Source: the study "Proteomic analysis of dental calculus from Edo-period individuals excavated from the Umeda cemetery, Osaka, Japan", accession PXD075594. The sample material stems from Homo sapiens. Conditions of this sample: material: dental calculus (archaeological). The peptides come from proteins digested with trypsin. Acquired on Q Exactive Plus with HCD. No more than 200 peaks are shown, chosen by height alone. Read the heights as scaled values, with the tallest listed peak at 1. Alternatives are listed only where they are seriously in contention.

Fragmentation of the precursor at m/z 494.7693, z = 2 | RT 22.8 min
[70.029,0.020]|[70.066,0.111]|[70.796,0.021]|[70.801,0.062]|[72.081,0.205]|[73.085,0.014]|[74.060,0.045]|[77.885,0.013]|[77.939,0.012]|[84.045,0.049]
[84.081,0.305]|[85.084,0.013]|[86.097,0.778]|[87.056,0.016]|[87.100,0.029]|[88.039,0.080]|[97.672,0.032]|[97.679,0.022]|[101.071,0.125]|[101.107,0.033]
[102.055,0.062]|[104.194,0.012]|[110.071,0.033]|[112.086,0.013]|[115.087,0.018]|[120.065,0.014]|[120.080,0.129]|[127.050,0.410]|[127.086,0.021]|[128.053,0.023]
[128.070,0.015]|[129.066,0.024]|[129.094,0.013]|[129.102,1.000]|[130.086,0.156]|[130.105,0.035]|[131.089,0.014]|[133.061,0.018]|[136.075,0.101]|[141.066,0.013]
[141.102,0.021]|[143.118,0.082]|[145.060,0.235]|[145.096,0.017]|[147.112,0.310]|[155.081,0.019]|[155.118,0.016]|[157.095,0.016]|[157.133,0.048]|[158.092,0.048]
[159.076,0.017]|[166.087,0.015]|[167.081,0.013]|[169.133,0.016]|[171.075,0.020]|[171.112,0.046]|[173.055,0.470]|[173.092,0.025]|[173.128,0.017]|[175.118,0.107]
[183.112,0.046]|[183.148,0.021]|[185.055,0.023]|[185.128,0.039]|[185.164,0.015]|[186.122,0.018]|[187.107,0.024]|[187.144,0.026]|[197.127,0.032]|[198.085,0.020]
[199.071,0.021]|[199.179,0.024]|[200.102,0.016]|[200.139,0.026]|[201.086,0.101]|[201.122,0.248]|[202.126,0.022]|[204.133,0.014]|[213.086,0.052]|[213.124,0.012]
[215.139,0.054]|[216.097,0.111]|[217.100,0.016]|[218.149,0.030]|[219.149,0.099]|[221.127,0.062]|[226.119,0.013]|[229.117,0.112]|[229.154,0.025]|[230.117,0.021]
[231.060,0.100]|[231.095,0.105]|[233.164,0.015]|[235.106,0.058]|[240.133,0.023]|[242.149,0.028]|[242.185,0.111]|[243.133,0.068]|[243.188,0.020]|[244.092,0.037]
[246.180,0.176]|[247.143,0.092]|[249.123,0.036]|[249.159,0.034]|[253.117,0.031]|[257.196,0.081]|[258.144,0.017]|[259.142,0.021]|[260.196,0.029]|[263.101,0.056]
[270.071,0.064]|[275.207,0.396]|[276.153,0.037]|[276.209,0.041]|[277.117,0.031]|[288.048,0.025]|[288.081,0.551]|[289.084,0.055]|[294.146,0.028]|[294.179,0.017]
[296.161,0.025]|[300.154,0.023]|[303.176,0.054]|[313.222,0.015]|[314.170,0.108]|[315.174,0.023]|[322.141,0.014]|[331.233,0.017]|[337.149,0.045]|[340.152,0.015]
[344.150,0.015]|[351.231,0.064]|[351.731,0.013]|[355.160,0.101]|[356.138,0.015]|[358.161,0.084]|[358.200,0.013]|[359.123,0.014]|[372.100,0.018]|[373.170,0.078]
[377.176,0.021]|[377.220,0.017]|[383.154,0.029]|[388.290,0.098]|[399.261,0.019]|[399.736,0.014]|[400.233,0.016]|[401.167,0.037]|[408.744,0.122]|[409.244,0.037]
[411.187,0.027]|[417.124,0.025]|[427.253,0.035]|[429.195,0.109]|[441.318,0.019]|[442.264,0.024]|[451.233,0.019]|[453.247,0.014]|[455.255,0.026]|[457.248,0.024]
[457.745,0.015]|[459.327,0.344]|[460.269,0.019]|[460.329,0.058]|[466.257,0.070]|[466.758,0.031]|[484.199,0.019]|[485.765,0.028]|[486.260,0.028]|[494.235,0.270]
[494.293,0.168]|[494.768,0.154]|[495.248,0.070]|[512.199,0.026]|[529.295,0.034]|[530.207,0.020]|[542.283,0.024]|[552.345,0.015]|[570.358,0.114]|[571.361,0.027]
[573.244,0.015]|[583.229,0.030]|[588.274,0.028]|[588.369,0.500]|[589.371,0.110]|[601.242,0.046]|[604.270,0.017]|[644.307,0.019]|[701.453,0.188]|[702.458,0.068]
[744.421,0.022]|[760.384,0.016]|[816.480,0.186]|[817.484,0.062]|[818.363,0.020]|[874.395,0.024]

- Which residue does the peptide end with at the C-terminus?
  Residue: lysine (K).

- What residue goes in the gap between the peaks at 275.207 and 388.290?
  For a gap of 113.083, the match is leucine or isoleucine (L/I), with residue mass 113.084.

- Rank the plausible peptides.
  GDDLQ(deam)AIKK
Confidence in the match: 99%

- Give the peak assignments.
  Imm-K-17 at 84.081, Imm-K-17 13C at 85.084, Imm-L/I at 86.097, Imm-L/I 13C at 87.100, Imm-D at 88.039, Imm-K at 101.107, y1-18 at 129.102, y1-17 at 130.086, y1-18 13C at 130.105, y1-17 13C at 131.089, a2 at 145.060, y1 at 147.112, internal AI-28 at 157.133, b2 at 173.055, internal Q(deam)A-28 at 173.092, internal AI at 185.128, internal Q(deam)A at 201.086, internal DL-28 at 201.122, internal DL-28 13C at 202.126, internal LQ(deam)-28 at 215.139, internal DL at 229.117, internal DD at 231.060, internal IK at 242.185, internal LQ(deam) at 243.133, internal IK 13C at 243.188, y2-18 at 257.196, b3-18 at 270.071, y2 at 275.207, y2 13C at 276.209, b3 at 288.081, b3 13C at 289.084, internal AIK at 313.222, internal LQ(deam)A at 314.170, internal LQ(deam)A 13C at 315.174, y6^2 at 351.231, y6^2 13C at 351.731, internal DLQ(deam) at 358.161, a4 at 373.170, b4-18 at 383.154, y3 at 388.290, y7-18^2 at 399.736, y7-17^2 at 400.233, b4 at 401.167, y7^2 at 408.744, y7^2 13C at 409.244, internal LQ(deam)AI at 427.253, internal DLQ(deam)A at 429.195, y4-18 at 441.318, internal Q(deam)AIK at 442.264, y8-18^2 at 457.248, y4 at 459.327, y4 13C at 460.329, y8^2 at 466.257, y8^2 13C at 466.758, p-18^2 at 485.765, p^2 at 494.768, b5-18 at 512.199, b5 at 530.207, b6-18 at 583.229, y5 at 588.369, y5 13C at 589.371, b6 at 601.242, y6 at 701.453, y6 13C at 702.458, y7 at 816.480, y7 13C at 817.484

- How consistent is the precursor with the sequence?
  The calculated m/z is 494.7691, so the error is +0.4 ppm.

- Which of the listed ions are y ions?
  y1, y2, y3, y4, y5, y6, y7 and y8.

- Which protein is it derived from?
  Heterogeneous nuclear ribonucleoproteins C1/C2 (HNRNPC, P07910), residues 190 to 198.